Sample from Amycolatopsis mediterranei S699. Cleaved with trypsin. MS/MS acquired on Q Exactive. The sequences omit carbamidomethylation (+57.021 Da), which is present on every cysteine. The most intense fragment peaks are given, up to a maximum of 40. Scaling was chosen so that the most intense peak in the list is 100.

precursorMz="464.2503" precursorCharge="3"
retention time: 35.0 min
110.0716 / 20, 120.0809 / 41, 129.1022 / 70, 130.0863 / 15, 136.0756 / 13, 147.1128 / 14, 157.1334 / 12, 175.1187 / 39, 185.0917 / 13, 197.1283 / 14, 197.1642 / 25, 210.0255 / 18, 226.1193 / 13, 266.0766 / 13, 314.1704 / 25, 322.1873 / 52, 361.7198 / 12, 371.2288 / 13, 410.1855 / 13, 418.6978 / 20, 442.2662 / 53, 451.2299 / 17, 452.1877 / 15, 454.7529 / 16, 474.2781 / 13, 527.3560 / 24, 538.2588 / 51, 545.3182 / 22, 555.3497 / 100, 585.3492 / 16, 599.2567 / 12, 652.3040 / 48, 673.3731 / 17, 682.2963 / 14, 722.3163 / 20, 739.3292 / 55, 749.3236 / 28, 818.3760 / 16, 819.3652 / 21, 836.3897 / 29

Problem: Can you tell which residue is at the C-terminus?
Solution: Arginine, R.

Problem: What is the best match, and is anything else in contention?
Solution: KLEALPSNSEFR, 99%

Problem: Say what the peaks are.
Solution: 120.0809 is immonium F, 175.1187 is y1, 185.0917 is internal PS, 226.1193 is y3^2, 314.1704 is internal LEA, 322.1873 is y2, 371.2288 is b3, 410.1855 is y7-NH3^2, 418.6978 is y7^2, 442.2662 is b4, 451.2299 is y3, 527.3560 is a5, 538.2588 is y4, 555.3497 is b5, 652.3040 is y5, 722.3163 is y6-NH3, 818.3760 is y7-H2O, 819.3652 is y7-NH3, 836.3897 is y7